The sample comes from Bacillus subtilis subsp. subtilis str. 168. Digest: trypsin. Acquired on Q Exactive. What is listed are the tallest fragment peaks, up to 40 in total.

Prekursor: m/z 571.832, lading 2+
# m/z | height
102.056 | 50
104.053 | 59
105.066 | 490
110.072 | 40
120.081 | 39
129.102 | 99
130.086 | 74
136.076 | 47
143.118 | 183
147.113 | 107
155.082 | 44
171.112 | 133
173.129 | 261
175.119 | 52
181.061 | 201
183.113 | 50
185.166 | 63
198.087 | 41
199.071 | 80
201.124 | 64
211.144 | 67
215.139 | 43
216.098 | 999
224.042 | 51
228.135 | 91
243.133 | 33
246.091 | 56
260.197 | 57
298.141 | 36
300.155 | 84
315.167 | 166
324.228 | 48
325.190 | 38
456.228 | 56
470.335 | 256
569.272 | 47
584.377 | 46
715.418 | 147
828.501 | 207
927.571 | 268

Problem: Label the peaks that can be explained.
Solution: 104.05 imm M, 129.10 y(1)-18, 130.09 y(1)-17, 147.11 y(1), 198.09 b(2)-18, 199.07 b(2)-17, 211.14 PL internal, 216.10 b(2), 228.14 QV internal, 246.09 MN internal, 260.20 y(2), 298.14 b(3)-17, 315.17 b(3), 324.23 PLL internal, 325.19 NPL internal, 456.23 IMNP internal, 470.34 y(4), 584.38 y(5), 715.42 y(6), 828.50 y(7), 927.57 y(8)

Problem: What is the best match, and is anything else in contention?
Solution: SQVIMNPLLK - 99%

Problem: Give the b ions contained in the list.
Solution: b2 and b3.